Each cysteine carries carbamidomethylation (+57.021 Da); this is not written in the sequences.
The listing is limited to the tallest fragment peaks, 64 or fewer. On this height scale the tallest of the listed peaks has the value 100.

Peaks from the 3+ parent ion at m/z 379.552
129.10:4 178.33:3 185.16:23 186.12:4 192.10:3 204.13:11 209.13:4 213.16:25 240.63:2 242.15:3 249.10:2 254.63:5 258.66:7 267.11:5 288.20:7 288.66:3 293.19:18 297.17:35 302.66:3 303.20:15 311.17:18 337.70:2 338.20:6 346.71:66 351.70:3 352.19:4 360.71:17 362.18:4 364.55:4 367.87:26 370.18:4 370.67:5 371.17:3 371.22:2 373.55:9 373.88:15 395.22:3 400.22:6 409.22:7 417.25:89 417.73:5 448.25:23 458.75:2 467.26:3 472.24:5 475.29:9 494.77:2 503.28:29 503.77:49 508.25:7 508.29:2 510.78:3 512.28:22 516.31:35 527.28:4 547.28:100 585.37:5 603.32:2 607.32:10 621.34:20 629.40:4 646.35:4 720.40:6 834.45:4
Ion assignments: y2+ +GK 204.13; y3+ +V 303.20; y4+ +N 417.25; y4++ 209.13; y5+ +V 516.31; y5++ 258.66; y6+ +L 629.40; y8++ +HE 448.25; y9++ +Q 512.28; b2+ +LQ 242.15; b4+ +HE 508.25; b4++ 254.63; b5+ +L 621.34; b5++ 311.17; b6+ +V 720.40; b6++ 360.71; b7+ +N 834.45; b7++ 417.73; b8++ +V 467.26; y1-H2O+ 129.10; y2-H2O+ 186.12; y4-NH3+ 400.22; y9-H2O++ 503.28; y9-NH3++ 503.77; b3-NH3+ 362.18; b5-H2O+ 603.32; b5-NH3++ 302.66; b6-H2O++ 351.70; b6-NH3++ 352.19; b7-NH3++ 409.22; b8-NH3++ 458.75; parent-H2O+++ 373.55; parent-NH3+++ 373.88; internal-LV-CO 185.16; internal-LV 213.16; internal-HE-H2O 249.10; internal-HE 267.11
Assignment: LQHELVNVGK (almost certain)
PTMs: none | Calculated monoisotopic mass: 1135.6350 Da | Protein: Large ribosomal subunit protein uL2 (rplB, P60431) | Position in protein: 198-207 | Organism: Staphylococcus aureus | Peptide ends: one end was not made by the enzyme | Order not shown by the fragments: H3-E4, G9-K10

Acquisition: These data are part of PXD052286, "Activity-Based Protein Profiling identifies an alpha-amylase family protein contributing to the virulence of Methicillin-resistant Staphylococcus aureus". The sample derives from Staphylococcus aureus. Conditions of this sample: strain: USA300 JE2; material: cells; medium: tryptic soy agar with 100 mM MgCl2; time: 24 h growth; extract: streptavidin enrichment of probe-labelled proteins. Enzymatic digestion was performed using trypsin. Fragmentation by CID; spectra measured on LTQ Orbitrap.